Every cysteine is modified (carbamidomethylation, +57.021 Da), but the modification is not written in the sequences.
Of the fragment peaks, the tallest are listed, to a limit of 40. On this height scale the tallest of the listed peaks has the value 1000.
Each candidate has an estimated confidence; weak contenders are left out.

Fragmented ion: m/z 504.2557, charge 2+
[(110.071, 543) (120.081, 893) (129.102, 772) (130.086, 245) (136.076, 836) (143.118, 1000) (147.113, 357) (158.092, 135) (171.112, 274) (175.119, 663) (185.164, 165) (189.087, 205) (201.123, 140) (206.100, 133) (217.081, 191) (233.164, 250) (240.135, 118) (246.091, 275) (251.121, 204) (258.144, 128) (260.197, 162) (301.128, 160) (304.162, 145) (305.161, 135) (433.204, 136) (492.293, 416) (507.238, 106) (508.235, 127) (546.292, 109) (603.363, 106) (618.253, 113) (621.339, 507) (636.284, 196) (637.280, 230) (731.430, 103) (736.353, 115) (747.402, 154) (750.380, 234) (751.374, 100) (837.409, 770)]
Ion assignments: 143.118 = a2+; 120.081 = imm. F; 837.409 = y7+; 175.119 = y1+; 621.339 = y5+; 492.293 = y4+; 171.112 = b2+; 750.380 = y6+; 189.087 = internal SE-CO; 217.081 = internal SE; 201.123 = internal LS; 305.161 = y2-NH3+; 158.092 = y1-NH3+; 258.144 = b3+; 240.135 = b3-H2O+
Interpretation: GLSEEGLFR (90%)
PTMs: none
Formula: C44H70N12O15
Calculated monoisotopic mass: 1006.5084 Da
Share of listed intensity explained: 50%
From protein: Rho GTPase-activating protein 22 (Arhgap22, Q8BL80)
Position in protein: 193-201
Protein's organism: Mus musculus

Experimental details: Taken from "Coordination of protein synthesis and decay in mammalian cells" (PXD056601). The biological material was derived from Mus musculus. Peptides were produced with trypsin as the protease. For these measurements the instrument was Orbitrap Exploris 480 and fragmentation was done by HCD.